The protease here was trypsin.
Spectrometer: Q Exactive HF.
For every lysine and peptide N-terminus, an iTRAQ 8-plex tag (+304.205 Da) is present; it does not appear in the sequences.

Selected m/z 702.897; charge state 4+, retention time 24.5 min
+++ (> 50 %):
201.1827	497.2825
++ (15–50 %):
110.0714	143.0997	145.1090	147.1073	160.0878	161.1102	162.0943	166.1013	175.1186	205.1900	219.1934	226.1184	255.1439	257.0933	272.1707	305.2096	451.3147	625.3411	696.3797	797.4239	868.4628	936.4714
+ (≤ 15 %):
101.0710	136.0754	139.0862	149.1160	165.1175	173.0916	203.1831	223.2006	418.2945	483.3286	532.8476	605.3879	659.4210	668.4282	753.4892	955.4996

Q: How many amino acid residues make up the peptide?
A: 23 residues long.

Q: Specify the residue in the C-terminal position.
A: Residue: arginine (R).

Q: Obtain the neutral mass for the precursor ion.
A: Neutral mass: 2807.559 Da; formula: (m/z − 1.00728) × 4.

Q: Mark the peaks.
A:
175.12: y1+
272.17: y2+
497.28: y5+
625.34: y6+
696.38: y7+
797.42: y8+
868.46: y9+
955.50: y10+
532.85: b4++
668.43: b7++
753.49: b9++
255.14: y2-NH3+
659.42: b7-H2O++
226.12: PGA internal
101.07: imm(Q)
305.21: whole tag

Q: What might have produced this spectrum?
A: KVLDGLTAVSSSSSATAQPGAPR
Assignment confidence: 99%